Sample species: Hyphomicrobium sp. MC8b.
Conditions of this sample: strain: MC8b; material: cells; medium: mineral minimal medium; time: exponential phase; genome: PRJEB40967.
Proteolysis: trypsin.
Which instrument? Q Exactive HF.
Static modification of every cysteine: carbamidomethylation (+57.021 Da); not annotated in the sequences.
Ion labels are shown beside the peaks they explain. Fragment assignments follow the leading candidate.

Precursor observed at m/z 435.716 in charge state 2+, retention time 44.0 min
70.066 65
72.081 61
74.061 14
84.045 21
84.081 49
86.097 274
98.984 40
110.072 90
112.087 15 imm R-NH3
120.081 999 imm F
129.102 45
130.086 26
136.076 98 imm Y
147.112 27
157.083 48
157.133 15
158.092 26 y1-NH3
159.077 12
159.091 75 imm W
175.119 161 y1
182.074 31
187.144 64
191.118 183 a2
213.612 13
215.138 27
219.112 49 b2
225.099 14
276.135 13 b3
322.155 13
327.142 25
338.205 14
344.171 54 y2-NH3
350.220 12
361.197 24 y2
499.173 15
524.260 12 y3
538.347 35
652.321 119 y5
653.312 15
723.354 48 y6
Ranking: {"FAGAYWR": "99%"}
Elemental formula: C43H55N11O9; Explained intensity: 64%; Backbone bonds with an ion: 6 of 6; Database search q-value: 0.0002; Observed mass: 869.417 Da; Stretches of unproven order: none